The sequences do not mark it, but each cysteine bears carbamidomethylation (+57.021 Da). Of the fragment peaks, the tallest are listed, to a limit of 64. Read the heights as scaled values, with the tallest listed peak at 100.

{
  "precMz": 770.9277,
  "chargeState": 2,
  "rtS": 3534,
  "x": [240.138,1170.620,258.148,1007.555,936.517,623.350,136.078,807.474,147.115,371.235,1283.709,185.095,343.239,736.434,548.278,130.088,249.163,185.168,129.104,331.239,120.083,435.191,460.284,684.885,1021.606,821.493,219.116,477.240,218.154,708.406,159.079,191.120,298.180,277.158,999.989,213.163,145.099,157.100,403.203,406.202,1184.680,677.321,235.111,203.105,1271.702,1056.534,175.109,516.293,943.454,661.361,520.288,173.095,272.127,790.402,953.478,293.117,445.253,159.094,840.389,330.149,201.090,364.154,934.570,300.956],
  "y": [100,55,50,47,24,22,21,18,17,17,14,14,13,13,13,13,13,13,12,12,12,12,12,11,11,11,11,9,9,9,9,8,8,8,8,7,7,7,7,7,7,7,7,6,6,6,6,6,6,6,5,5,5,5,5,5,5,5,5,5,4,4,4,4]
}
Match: ASVIYAEAIYELAK
Conf.: almost certain, 99%
Other candidates: nothing close
Modified residues: none; Mass error: +14.5 ppm; Explained intensity: 72%; Neutral mass: 1539.841 Da; Order not shown by the fragments: A1-S2
Marked peaks: 129.104 = y1-H2O, 130.088 = y1-NH3, 136.078 = immonium Y, 147.115 = y1, 159.079 = b2, 173.095 = int. AE-CO, 185.168 = int. VI-CO, 201.090 = int. AE, 213.163 = int. VI, 218.154 = y2, 235.111 = int. YA, 240.138 = b3-H2O, 249.163 = int. IY-CO, 258.148 = b3, 272.127 = int. AEA, 277.158 = int. IY, 293.117 = int. YE, 331.239 = y3, 343.239 = a4, 364.154 = int. YAE, 371.235 = b4, 406.202 = int. IYE, 435.191 = int. YAEA, 460.284 = y4, 477.240 = int. IYAE, 516.293 = b5-H2O, 623.350 = y5, 736.434 = y6, 807.474 = y7, 936.517 = y8, 1007.555 = y9, 1170.620 = y10, 1283.709 = y11

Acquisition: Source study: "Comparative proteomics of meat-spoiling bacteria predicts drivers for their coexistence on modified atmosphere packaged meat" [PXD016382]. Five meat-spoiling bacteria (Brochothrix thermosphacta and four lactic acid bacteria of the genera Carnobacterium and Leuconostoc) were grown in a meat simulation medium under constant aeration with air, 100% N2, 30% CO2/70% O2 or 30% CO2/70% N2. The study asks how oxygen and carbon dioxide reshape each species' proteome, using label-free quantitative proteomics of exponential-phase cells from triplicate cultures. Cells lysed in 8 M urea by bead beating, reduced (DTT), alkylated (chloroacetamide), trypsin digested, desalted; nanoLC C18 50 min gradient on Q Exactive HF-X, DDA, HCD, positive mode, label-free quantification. Experimental condition: material: bacterial cells; medium: meat simulation medium; time: exponential growth phase. Digestion was done with trypsin. The spectra come from Q Exactive HF-X, and fragmentation was by HCD.